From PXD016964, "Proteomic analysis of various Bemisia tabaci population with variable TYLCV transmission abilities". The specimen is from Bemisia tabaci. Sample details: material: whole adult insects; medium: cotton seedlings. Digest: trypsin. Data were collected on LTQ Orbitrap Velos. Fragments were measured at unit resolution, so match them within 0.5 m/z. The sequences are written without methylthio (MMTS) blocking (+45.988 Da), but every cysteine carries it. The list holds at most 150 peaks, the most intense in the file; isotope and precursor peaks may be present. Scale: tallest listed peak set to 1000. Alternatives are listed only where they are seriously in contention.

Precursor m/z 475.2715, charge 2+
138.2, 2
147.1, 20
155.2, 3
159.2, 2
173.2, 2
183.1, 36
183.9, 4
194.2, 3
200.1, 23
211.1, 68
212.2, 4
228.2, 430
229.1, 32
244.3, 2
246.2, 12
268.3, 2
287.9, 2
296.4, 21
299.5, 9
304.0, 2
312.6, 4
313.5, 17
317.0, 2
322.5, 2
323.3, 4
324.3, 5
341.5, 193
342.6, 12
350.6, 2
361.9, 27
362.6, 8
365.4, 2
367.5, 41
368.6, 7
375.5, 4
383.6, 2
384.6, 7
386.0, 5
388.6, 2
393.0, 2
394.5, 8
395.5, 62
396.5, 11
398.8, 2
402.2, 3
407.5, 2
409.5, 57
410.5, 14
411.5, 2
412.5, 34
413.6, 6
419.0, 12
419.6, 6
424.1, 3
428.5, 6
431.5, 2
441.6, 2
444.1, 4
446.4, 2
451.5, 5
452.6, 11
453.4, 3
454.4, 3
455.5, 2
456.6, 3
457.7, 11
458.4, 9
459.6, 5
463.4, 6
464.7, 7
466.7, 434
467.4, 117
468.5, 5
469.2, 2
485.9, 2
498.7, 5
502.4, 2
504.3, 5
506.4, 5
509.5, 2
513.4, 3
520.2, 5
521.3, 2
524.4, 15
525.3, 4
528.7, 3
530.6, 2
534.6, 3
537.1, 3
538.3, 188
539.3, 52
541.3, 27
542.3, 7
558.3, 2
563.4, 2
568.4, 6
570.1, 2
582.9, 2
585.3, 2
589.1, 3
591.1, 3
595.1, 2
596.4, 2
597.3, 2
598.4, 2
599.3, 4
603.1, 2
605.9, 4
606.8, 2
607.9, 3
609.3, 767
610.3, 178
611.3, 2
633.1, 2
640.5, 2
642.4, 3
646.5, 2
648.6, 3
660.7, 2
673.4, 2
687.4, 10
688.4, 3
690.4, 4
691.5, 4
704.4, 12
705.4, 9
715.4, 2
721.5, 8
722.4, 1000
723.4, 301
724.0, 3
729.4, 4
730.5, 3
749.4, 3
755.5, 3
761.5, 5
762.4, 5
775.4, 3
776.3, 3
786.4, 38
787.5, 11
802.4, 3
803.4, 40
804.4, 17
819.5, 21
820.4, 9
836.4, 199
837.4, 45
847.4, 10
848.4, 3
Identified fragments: 538.3 is y4+ | 609.3 is y5+ | 722.4 is y6+ | 361.9 is y6++ | 836.4 is y7+ | 412.5 is b4+ | 541.3 is b5+ | 803.4 is b7+ | 296.4 is y5-H2O++ | 819.5 is y7-NH3+ | 211.1 is b2-NH3+ | 786.4 is b7-NH3+ | 200.1 is a2+ | 228.2 is b2+ or y2-H2O+ | 466.7 is precursor-H2O++ | 413.6 is b4+ isotope | 539.3 is y4+ isotope | 542.3 is b5+ isotope | 610.3 is y5+ isotope | 723.4 is y6+ isotope | 787.5 is b7-NH3+ isotope | 804.4 is b7+ isotope | 820.4 is y7-NH3+ isotope | 837.4 is y7+ isotope
Candidate peptides:
* INIAEYVK | 0.99
Modifications: none; Elemental formula: C44H72N10O13; Calculated monoisotopic mass: 948.5280 Da; Precursor mass error: +0.4 ppm; Intensity explained: 79%; Source protein: Peroxiredoxin-5 (BEMITA_LOCUS13945, A0A9P0AQ96); Location: 74-81; Taxon: Bemisia tabaci; Neutral mass: 948.528 Da; Stretches of unproven order: Y6-V7